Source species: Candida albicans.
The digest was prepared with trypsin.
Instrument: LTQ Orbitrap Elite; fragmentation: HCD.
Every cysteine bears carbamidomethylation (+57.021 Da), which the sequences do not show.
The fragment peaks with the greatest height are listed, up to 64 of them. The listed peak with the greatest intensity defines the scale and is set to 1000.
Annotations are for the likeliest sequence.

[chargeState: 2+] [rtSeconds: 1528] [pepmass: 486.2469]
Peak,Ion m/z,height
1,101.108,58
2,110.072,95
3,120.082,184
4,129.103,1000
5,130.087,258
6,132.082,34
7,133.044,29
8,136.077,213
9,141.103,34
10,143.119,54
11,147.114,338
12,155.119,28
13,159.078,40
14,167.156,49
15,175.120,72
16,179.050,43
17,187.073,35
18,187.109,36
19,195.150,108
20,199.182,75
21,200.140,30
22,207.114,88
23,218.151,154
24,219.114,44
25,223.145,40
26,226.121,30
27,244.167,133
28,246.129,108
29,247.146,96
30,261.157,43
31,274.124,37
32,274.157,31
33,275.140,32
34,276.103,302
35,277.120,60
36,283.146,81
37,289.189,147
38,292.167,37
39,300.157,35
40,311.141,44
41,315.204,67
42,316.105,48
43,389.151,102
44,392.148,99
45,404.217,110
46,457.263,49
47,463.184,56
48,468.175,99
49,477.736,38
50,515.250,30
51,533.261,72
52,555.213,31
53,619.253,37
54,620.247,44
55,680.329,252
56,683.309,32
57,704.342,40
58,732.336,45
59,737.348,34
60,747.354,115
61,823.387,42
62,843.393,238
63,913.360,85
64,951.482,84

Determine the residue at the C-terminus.
Lysine [K].

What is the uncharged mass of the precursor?
Taking the proton mass 1.00728 off the m/z and then multiplying by 2 gives 970.479 Da.

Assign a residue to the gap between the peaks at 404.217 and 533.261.
Subtraction gives 129.044, which matches the residue mass of glutamate (E) (129.043).

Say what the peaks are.
y1 +K at 147.114 | y2 +A at 218.151 | y3 +A at 289.189 | y4 +D at 404.217 | y5 +E at 533.261 | y6 +F at 680.329 | y7 +Y at 843.393 | b2 +KY at 292.167 | b5 +FED at 683.309 | y1-H2O at 129.103 | y1-NH3 at 130.087 | y2-H2O at 200.140 | y5-H2O at 515.250 | b2-H2O at 274.157 | b2-NH3 at 275.140 | a1 at 101.108 | precursor-NH3(2+) at 477.736 | internal-FED at 392.148 | internal-FEDA at 463.184 | internal-YFED at 555.213 | imm F at 120.082 | imm Y at 136.077

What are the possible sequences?
KYFEDAAK (high)

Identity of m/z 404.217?
That peak, m/z 404.217, is y4: the last 4 residues (DAAK), charge 1+.

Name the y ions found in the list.
y1, y2, y3, y4, y5, y6 and y7.

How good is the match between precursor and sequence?
The calculated m/z equals 486.2453; accordingly, the error equals +3.3 ppm.